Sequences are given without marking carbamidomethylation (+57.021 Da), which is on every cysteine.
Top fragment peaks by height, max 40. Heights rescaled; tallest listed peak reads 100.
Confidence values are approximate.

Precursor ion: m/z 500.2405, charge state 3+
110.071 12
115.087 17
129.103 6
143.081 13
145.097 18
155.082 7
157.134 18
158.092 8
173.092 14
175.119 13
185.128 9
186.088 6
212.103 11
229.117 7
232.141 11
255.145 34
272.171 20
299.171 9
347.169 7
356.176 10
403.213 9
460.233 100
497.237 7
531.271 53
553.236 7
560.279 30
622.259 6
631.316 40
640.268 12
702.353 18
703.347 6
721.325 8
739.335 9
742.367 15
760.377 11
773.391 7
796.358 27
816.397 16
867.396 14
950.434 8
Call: AATGHDSVGATAGMPR
Probability correct: 99%
Modified residues: none
Elemental formula: C60H99N21O22S
Bonds covered: 11 of 15
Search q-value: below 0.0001
Observed mass: 1497.700 Da
What each peak is:
110.071,imm. H
115.087,a2
143.081,b2
145.097,int. AT-CO
155.082,int. AT-H2O
158.092,y1-NH3
173.092,int. AT
175.119,y1
255.145,y2-NH3
272.171,y2
403.213,y3
460.233,y4
531.271,y5
553.236,b6
622.259,b7-H2O
640.268,b7
721.325,b8-H2O
739.335,b8
742.367,y8-H2O
760.377,y8
796.358,b9
867.396,b10
950.434,b11-H2O

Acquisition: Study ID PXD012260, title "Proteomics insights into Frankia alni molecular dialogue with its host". Source organism: Frankia alni ACN14a. Sample conditions: strain: ACN14a. The digestion used trypsin. The measurements were made on Q Exactive.